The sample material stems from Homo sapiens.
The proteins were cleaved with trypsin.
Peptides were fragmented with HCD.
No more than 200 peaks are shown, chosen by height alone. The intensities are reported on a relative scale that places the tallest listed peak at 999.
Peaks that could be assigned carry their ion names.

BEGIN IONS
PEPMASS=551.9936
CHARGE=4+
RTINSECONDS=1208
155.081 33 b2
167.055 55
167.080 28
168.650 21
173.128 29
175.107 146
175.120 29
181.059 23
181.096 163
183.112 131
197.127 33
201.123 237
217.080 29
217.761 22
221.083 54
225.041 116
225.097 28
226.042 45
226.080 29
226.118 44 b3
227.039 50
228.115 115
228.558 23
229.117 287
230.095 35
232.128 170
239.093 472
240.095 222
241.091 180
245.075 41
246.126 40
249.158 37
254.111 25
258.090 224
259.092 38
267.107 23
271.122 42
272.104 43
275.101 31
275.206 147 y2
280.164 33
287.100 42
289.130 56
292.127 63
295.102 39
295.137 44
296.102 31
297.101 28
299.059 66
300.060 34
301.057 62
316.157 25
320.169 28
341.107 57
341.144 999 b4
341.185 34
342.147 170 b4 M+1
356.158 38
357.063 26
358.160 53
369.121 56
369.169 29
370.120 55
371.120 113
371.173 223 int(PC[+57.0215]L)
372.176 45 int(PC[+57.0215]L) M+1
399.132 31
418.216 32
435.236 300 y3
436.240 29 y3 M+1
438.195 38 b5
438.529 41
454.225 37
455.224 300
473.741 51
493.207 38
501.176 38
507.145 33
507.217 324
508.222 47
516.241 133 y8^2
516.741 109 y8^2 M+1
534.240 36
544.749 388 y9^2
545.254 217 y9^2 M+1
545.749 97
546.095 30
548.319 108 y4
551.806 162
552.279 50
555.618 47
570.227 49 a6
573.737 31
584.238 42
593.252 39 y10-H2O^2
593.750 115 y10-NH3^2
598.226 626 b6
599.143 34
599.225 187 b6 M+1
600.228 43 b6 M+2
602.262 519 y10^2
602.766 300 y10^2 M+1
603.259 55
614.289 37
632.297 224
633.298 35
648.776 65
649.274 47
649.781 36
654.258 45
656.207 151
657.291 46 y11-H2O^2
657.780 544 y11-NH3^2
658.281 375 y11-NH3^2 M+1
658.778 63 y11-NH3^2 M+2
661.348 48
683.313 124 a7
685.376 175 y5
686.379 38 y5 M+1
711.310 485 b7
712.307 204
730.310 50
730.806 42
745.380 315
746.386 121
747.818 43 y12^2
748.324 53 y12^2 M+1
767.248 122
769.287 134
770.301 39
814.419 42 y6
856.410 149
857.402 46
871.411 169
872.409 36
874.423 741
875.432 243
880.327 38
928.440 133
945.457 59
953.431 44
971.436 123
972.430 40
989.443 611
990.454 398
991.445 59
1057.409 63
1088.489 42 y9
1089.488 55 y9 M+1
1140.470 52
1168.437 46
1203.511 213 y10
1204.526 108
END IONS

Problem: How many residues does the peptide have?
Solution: A total of 19 residues.

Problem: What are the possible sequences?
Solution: PGADPC[+57.0215]LYQN[+0.9840]GGC[+57.0215]EHIC[+57.0215]KK (prob. 99%)

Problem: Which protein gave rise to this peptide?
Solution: Pro-epidermal growth factor (EGF, P01133), residues 740 to 758.

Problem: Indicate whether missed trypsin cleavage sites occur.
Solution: Missed cleavages: 1; C-terminal to K18.

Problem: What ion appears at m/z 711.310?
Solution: The annotation at m/z 711.310 is b7, which stands for the first 7 residues (PGADPCL), charge 1+.

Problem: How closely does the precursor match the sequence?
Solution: Error in ppm: +0.2 (calculated m/z 551.9935).